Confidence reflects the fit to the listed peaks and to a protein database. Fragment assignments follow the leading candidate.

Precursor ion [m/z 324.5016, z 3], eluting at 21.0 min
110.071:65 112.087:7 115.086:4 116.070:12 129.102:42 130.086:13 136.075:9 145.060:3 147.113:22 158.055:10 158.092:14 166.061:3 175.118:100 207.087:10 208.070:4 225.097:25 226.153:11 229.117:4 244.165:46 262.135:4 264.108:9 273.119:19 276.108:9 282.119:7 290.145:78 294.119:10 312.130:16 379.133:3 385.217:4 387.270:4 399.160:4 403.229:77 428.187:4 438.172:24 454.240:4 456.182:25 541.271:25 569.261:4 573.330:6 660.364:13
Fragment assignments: 175.118 y1; 290.145 y2; 403.229 y3; 573.330 y5; 660.364 y6; 312.130 b3; 399.160 b4; 456.182 b5; 569.261 b6; 158.092 y1-NH3; 273.119 y2-NH3; 385.217 y3-H2O; 294.119 b3-H2O; 438.172 b5-H2O; 428.187 a5; 541.271 a6; 145.060 int. SG; 207.087 int. SH-H2O; 225.097 int. SH; 229.117 int. ID; 264.108 int. HSG-H2O; 282.119 int. HSG; 110.071 imm(H); 112.087 imm(R-NH3)
Best match: SSHSGIIDR, probability 95%
Elemental formula: C39H66N14O15
Theoretical neutral mass: 970.4832 Da
Precursor error: -0.2 ppm
Protein: SSD domain-containing protein (HMPREF9195_00401, A0AA87NNA2)
Protein positions: 394-402
Precursor neutral mass: 970.483 Da

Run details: Recorded for this sample: material: cell pellet. Cleavage enzyme: trypsin. Measurements were performed with Q Exactive as the instrument.